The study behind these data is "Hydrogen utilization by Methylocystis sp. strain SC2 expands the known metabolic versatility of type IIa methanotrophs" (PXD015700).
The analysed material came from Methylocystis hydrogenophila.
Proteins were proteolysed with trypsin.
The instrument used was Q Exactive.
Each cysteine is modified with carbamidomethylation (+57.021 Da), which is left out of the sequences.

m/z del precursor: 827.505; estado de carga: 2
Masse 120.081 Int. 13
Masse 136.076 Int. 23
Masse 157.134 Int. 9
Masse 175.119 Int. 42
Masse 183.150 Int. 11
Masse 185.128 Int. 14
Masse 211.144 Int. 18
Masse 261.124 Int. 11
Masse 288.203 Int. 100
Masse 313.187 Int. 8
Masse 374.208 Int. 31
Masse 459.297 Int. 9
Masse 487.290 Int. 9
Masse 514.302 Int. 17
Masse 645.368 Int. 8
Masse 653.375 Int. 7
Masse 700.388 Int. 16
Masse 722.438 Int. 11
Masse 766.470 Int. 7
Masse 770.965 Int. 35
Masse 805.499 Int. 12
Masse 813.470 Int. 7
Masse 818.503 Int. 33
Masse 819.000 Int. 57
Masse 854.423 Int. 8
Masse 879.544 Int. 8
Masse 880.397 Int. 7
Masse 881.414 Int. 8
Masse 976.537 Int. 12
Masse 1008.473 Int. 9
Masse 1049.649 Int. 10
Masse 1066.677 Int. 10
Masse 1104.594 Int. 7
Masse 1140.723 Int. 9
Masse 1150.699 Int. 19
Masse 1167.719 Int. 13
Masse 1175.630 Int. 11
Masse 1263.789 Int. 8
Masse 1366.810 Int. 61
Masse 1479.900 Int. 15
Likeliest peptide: LPYITGLIIRPELR (confidence 99%)
PTMs: none
Elemental formula: C78H132N20O19
Explained intensity: 80%
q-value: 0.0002
Precursor neutral mass: 1652.995 Da
Order not fixed by the main ion series: L7-R10, P11-E12
Matched peaks: [(136.08, "immonium Y"), (175.12, "y1"), (183.15, "a2"), (211.14, "b2"), (261.12, "int PY"), (288.20, "y2"), (374.21, "b3"), (459.30, "a4"), (487.29, "b4"), (514.30, "y4"), (645.37, "b6"), (653.38, "y5-NH3"), (722.44, "y12++"), (770.97, "y13++"), (818.50, "precursor-H2O++"), (819.00, "precursor-NH3++"), (879.54, "y7-NH3"), (1049.65, "y9-NH3"), (1066.68, "y9"), (1140.72, "b10"), (1150.70, "y10-NH3"), (1167.72, "y10"), (1263.79, "y11-NH3"), (1366.81, "b12"), (1479.90, "b13")]